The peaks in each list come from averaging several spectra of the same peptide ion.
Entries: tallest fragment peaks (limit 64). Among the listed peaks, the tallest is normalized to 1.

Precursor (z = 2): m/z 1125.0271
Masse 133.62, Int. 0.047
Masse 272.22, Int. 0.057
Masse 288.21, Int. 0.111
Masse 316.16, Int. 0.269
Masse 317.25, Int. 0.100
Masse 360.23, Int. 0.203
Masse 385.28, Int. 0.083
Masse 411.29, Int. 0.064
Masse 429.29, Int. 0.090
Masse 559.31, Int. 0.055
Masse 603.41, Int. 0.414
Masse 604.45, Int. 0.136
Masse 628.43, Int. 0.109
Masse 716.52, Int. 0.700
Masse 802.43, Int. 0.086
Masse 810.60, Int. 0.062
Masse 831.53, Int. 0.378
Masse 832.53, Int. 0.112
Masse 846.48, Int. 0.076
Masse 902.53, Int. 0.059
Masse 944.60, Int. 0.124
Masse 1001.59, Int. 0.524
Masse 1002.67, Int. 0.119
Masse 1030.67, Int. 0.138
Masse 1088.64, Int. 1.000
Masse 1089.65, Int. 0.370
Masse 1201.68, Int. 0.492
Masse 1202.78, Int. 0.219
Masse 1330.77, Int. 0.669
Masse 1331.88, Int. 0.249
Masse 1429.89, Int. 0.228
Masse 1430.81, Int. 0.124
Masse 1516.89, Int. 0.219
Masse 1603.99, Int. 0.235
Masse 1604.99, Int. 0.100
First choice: WEADGSSSVEISGLDIGWGQR
Match probability: 99%
Calculated monoisotopic mass: 2248.0396 Da | Bond coverage: 14 of 20 | Order not shown by the fragments: W1-E2, A3-G5, G17-W18, G19-R21
Annotation:
Masse 133.62, Int. 0.047 "unknown"
Masse 272.22, Int. 0.057 "unknown"
Masse 288.21, Int. 0.111 "a2+"
Masse 316.16, Int. 0.269 "b2+"
Masse 317.25, Int. 0.100 "unknown"
Masse 360.23, Int. 0.203 "y3+"
Masse 385.28, Int. 0.083 "unknown"
Masse 411.29, Int. 0.064 "unknown"
Masse 429.29, Int. 0.090 "unknown"
Masse 559.31, Int. 0.055 "b5+"
Masse 603.41, Int. 0.414 "y5+"
Masse 604.45, Int. 0.136 "y5+ iso1"
Masse 628.43, Int. 0.109 "b6-H2O+"
Masse 716.52, Int. 0.700 "y6+"
Masse 802.43, Int. 0.086 "b8-H2O+"
Masse 810.60, Int. 0.062 "unknown"
Masse 831.53, Int. 0.378 "y7+"
Masse 832.53, Int. 0.112 "y7+ iso1"
Masse 846.48, Int. 0.076 "unknown"
Masse 902.53, Int. 0.059 "b9-NH3+"
Masse 944.60, Int. 0.124 "y8+"
Masse 1001.59, Int. 0.524 "y9+"
Masse 1002.67, Int. 0.119 "y9+ iso1"
Masse 1030.67, Int. 0.138 "unknown"
Masse 1088.64, Int. 1.000 "y10+"
Masse 1089.65, Int. 0.370 "y10+ iso1"
Masse 1201.68, Int. 0.492 "y11+"
Masse 1202.78, Int. 0.219 "y11+ iso1"
Masse 1330.77, Int. 0.669 "y12+"
Masse 1331.88, Int. 0.249 "y12+ iso1"
Masse 1429.89, Int. 0.228 "y13+"
Masse 1430.81, Int. 0.124 "y13+ iso1"
Masse 1516.89, Int. 0.219 "y14+"
Masse 1603.99, Int. 0.235 "y15+"
Masse 1604.99, Int. 0.100 "y15+ iso1"

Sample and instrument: The sample was taken from Zea mays. Ions fragmented via HCD. Fragment masses are of low resolution, good to about 0.5 m/z.